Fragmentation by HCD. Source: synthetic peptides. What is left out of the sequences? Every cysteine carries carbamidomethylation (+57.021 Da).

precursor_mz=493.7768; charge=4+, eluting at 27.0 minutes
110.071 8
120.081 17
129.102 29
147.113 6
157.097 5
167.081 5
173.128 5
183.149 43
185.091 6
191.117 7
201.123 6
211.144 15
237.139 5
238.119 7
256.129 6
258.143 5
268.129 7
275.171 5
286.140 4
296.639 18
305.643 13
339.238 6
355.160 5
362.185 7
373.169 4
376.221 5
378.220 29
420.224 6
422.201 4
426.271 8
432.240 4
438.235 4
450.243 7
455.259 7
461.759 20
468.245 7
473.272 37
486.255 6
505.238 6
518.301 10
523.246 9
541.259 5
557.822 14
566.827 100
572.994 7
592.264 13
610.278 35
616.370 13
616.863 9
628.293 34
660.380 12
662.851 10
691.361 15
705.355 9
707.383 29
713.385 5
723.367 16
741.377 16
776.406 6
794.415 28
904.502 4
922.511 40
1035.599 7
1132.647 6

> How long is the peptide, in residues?
A total of 19 residues.

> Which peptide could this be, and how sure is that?
#1 PSAPSTSIVPIKSPHPTQK, 0.99

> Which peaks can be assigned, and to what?
147.113 = y1, 275.171 = y2, 376.221 = y3, 473.272 = y4, 237.139 = y4^2, 707.383 = y6, 794.415 = y7, 922.511 = y8, 461.759 = y8^2, 1035.599 = y9, 518.301 = y9^2, 1132.647 = y10, 566.827 = y10^2, 378.220 = y10^3, 572.994 = y16^3, 185.091 = b2, 256.129 = b3, 541.259 = b6, 628.293 = b7, 741.377 = b8, 129.102 = y1-18, 258.143 = y2-17, 455.259 = y4-18, 776.406 = y7-18, 904.502 = y8-18, 557.822 = y10-18^2, 167.081 = b2-18, 238.119 = b3-18, 422.201 = b5-18, 523.246 = b6-18, 610.278 = b7-18, 723.367 = b8-18, 157.097 = a2, 713.385 = a8, 173.128 = int. SI-28, 183.149 = int. PI-28, 201.123 = int. SI, 211.144 = int. PI, 268.129 = int. PST-18, 286.140 = int. PST, 339.238 = int. PIK, 373.169 = int. PSTS, 426.271 = int. PIKS, 450.243 = int. KSPH, 486.255 = int. PSTSI, 660.380 = int. PIKSPH, 110.071 = imm(H)